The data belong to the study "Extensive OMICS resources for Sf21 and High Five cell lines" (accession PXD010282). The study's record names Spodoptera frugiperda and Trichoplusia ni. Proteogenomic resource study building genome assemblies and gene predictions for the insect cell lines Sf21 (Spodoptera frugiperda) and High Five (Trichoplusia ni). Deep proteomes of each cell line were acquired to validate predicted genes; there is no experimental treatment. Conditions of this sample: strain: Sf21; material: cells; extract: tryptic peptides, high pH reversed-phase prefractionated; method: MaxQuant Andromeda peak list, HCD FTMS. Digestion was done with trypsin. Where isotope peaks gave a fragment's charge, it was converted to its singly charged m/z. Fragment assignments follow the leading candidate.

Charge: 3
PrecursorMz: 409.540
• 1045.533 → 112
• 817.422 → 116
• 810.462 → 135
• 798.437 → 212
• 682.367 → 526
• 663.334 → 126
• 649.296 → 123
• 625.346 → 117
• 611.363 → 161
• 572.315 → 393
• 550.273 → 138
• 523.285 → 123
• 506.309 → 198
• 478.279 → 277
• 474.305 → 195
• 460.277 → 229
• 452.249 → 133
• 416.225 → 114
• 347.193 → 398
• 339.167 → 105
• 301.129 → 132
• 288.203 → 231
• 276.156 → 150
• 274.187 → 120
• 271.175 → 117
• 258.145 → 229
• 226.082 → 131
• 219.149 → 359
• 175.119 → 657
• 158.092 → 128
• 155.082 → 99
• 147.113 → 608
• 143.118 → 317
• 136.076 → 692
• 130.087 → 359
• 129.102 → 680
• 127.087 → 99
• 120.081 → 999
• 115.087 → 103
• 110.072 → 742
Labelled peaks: 110.072 -> immonium H; 136.076 -> immonium Y; 175.119 -> y1; 288.203 -> y2; 474.305 -> y4; 611.363 -> y5; 301.129 -> b2; 158.092 -> y1-NH3; 271.175 -> y2-NH3; 1045.533 -> y8-H2O
Ranking: {"YHWEHSVLR": "99%"}
Molecular formula: C57H79N17O14; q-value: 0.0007; Source protein: Alpha-ketoglutarate-dependent dioxygenase alkB homolog 4 isoform X1 (LOC118266777, A0A9R0D0S6); Measured neutral mass: 1225.598 Da; Residues the ladder does not order: Y1-H2, W3-E4, S6-V7